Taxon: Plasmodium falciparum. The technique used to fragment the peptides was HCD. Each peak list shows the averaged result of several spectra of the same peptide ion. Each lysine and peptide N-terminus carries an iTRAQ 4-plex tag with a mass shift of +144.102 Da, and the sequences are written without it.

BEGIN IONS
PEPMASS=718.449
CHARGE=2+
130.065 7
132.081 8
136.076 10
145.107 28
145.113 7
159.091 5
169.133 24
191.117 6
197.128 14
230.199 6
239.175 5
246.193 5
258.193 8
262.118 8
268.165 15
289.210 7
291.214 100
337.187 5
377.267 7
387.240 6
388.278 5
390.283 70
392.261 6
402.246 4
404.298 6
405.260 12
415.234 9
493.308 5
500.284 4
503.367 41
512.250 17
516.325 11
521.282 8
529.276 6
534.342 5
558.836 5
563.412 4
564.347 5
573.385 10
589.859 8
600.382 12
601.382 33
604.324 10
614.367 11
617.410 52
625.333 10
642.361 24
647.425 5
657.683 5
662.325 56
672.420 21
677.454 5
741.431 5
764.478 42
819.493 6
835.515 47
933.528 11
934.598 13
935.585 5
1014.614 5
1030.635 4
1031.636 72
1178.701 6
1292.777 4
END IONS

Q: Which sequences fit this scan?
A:
1. LFPVAFNLVK [0.99]

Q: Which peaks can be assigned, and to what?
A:
* 291.214 = y1 +K
* 390.283 = y2 +V
* 503.367 = y3 +L
* 617.410 = y4 +N
* 764.478 = y5 +F
* 835.515 = y6 +A
* 1031.636 = y8 +PV
* 516.325 = y8^2
* 1178.701 = y9 +F
* 589.859 = y9^2
* 258.193 = b1 +L
* 405.260 = b2 +F
* 601.382 = b4 +PV
* 672.420 = b5 +A
* 819.493 = b6 +F
* 933.528 = b7 +N
* 600.382 = y4-NH3
* 1014.614 = y8-NH3
* 230.199 = a1
* 377.267 = a2
* 573.385 = a4
* 169.133 = PV-CO internal
* 197.128 = PV internal
* 262.118 = FN internal
* 268.165 = PVA internal
* 415.234 = FPVA internal
* 529.276 = PVAFN internal
* 642.361 = PVAFNL internal
* 145.107 = intact tag

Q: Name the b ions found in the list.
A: b1, b2, b4, b5, b6 and b7.

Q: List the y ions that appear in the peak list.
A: y1, y2, y3, y4, y5, y6, y8 and y9.